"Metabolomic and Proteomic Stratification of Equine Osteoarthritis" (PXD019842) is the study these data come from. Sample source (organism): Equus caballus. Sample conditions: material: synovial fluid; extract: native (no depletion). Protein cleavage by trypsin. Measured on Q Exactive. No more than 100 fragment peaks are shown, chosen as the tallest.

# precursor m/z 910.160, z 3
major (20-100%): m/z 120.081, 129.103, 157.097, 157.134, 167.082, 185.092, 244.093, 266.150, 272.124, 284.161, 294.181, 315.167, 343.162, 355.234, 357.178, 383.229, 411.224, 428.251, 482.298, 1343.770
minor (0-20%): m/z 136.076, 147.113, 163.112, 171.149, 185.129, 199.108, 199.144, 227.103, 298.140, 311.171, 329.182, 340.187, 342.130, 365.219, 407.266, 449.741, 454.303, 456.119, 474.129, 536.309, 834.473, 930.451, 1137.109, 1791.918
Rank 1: VGDAIPSVVVFEGDPANKVNLAELFK
Chance of being right: 0.90
Molecular formula: C125H198N30O38
Calculated mass: 2727.4483 Da
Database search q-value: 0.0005
Order taken from the database: V1-G2, P6-V10, F11-D14, P15-V19, N20-A22
Marked peaks:
- y1, 147.113
- y2, 294.181
- y3, 407.266
- y4, 536.309
- y7, 834.473
- y12, 1343.770
- y16, 1791.918
- y21^2, 1137.109
- b2, 157.097
- b3, 272.124
- b4, 343.162
- a2, 129.103
- a4, 315.167
- internal GDA, 244.093
- internal PSV-H2O, 266.150
- internal PSV, 284.161
- internal GDAI, 357.178
- internal PSVV, 383.229
- internal PSVVV, 482.298
- Imm-F, 120.081